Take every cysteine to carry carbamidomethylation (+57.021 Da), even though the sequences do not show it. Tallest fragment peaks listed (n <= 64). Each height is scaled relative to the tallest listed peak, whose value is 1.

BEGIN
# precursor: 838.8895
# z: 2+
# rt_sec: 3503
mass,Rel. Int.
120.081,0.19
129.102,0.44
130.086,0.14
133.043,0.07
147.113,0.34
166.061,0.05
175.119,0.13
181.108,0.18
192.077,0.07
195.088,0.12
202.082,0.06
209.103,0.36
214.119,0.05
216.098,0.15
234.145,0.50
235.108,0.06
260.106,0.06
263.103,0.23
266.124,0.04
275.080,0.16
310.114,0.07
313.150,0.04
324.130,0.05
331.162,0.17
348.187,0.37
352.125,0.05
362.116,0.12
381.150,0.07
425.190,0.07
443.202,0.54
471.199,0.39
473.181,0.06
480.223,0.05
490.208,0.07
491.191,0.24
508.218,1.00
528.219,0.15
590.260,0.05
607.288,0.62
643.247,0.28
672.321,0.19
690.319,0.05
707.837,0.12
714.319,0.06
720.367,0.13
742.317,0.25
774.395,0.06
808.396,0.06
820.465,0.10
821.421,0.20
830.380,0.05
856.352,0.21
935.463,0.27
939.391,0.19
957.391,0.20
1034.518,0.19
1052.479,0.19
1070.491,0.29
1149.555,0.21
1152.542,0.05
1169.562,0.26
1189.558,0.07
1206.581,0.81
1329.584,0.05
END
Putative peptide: FDAHGDVNTIVCNSK - almost certain, 99%
Formula: C70H109N21O25S | Calculated mass: 1675.7624 Da | Share of listed intensity explained: 92% | Bonds covered: 13 of 14 | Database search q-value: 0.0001 | Protein: Galectin (LGALS1, A0A674HPJ3) | Residues: 52-66 | Neutral mass: 1675.764 Da | Order not shown by the fragments: F1-D2
Fragment matches: 120.081 imm. F, 129.102 y1-H2O, 130.086 y1-NH3, 133.043 imm. C(cam), 147.113 y1, 181.108 int AH-CO, 195.088 int HG, 202.082 int NS, 209.103 int AH, 214.119 int VN, 216.098 int NT, 234.145 y2, 235.108 a2, 260.106 int VC, 263.103 b2, 266.124 int AHG, 275.080 int CN, 310.114 int HGD, 324.130 int DAH, 331.162 y3-NH3, 348.187 y3, 362.116 int CNS, 381.150 int DAHG, 443.202 a4, 471.199 b4, 490.208 y4-H2O, 491.191 y4-NH3, 508.218 y4, 528.219 b5, 590.260 y5-NH3, 607.288 y5, 643.247 b6, 672.321 y12²⁺, 707.837 y13²⁺, 714.319 a7, 720.367 y6, 742.317 b7, 821.421 y7, 830.380 parent-NH3²⁺, 856.352 b8, 935.463 y8, 939.391 b9-H2O, 1034.518 y9, 1052.479 b10-H2O, 1070.491 b10, 1149.555 y10, 1152.542 b11-NH3, 1169.562 b11, 1189.558 y11-NH3, 1206.581 y11, 1329.584 b12

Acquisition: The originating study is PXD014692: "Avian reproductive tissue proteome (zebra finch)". The biological material was derived from Taeniopygia guttata. Protease used: trypsin. The spectra come from Q Exactive, and fragmentation was by HCD.